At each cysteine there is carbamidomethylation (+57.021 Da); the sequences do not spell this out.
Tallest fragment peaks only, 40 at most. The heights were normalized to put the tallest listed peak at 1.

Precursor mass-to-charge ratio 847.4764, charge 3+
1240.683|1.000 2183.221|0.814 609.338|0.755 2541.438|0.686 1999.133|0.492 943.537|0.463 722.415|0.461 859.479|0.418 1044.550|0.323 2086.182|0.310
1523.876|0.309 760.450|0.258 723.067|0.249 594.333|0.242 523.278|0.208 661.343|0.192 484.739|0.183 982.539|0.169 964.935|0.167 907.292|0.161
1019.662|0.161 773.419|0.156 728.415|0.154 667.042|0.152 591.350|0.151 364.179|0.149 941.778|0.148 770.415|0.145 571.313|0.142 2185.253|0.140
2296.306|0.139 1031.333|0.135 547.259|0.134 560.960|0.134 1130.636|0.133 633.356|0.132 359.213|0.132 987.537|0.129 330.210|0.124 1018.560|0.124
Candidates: {"[Delta:H(2)C(2)]-FALPSPQHILGLPVGQHIYLSAR": 0.85}
PTMs: an acetaldehyde adduct on the N-terminus; Calculated monoisotopic mass: 2539.4063 Da; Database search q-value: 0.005; Protein match: NADH-cytochrome b5 reductase 3 (CYB5R3, P00387); Taxon: Homo sapiens; Neutral mass: 2539.407 Da
Fragment assignments:
1240.683|1.000[y(11)] 2183.221|0.814[y(20)] 609.338|0.755[y(5)] 2541.438|0.686[unassigned] 1999.133|0.492[y(18)] 943.537|0.463[unassigned] 722.415|0.461[y(6)] 859.479|0.418[y(7)] 1044.550|0.323[y(9)] 2086.182|0.310[y(19)]
1523.876|0.309[y(14)] 760.450|0.258[unassigned] 723.067|0.249[unassigned] 594.333|0.242[b(11) 2+] 523.278|0.208[unassigned] 661.343|0.192[unassigned] 484.739|0.183[unassigned] 982.539|0.169[unassigned] 964.935|0.167[unassigned] 907.292|0.161[unassigned]
1019.662|0.161[unassigned] 773.419|0.156[unassigned] 728.415|0.154[unassigned] 667.042|0.152[unassigned] 591.350|0.151[unassigned] 364.179|0.149[unassigned] 941.778|0.148[unassigned] 770.415|0.145[unassigned] 571.313|0.142[unassigned] 2185.253|0.140[unassigned]
2296.306|0.139[y(21)] 1031.333|0.135[unassigned] 547.259|0.134[unassigned] 560.960|0.134[unassigned] 1130.636|0.133[b(10)] 633.356|0.132[unassigned] 359.213|0.132[unassigned] 987.537|0.129[y(8)] 330.210|0.124[unassigned] 1018.560|0.124[unassigned]

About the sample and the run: Sample species: Homo sapiens. Proteolysis: trypsin. Which instrument? timsTOF Pro. The software merged each recognised isotope cluster into one peak at charge 1.